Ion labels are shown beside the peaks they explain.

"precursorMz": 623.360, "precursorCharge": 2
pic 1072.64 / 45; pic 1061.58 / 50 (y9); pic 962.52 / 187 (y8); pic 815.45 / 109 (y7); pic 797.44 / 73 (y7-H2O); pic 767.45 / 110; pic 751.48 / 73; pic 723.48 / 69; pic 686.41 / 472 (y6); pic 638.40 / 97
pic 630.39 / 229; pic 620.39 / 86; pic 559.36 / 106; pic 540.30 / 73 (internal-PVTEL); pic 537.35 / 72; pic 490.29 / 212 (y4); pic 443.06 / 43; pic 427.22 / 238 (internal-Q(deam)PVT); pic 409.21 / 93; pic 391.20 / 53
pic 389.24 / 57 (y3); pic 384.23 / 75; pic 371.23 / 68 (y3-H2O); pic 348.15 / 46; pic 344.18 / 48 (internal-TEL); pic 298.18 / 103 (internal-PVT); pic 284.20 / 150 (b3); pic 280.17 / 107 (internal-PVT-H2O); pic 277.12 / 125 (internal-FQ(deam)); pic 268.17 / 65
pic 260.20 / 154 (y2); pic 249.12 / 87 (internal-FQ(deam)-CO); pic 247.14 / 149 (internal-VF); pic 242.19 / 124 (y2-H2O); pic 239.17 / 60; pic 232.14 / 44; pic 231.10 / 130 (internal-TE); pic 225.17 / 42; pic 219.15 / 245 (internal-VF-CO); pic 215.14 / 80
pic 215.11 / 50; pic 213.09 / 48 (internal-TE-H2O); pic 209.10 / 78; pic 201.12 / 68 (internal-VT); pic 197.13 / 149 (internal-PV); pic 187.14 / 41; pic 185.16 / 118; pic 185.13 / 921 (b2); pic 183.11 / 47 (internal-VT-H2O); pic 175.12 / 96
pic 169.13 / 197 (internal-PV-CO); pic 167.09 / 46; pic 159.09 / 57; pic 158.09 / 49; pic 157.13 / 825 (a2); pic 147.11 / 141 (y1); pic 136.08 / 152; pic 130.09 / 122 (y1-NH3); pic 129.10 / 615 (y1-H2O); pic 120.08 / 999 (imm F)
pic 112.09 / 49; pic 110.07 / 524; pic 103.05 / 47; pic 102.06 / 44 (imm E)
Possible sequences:
1. ALVFQ(deam)PVTELK: 0.99
Molecular formula: C59H96N12O17
Calculated mass: 1244.7016 Da
Matched intensity: 72%
Bonds covered: 8 of 10
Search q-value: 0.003
Source protein: ATP-dependent 6-phosphofructokinase, muscle type (Pfkm, P47857)
Protein's organism: Mus musculus
Neutral mass: 1244.705 Da
Stretches of unproven order: A1-L2, P6-V7

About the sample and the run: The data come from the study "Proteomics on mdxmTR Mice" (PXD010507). The sample was taken from Mus musculus. The peptides come from proteins digested with trypsin. Measurements were performed with Q Exactive as the instrument.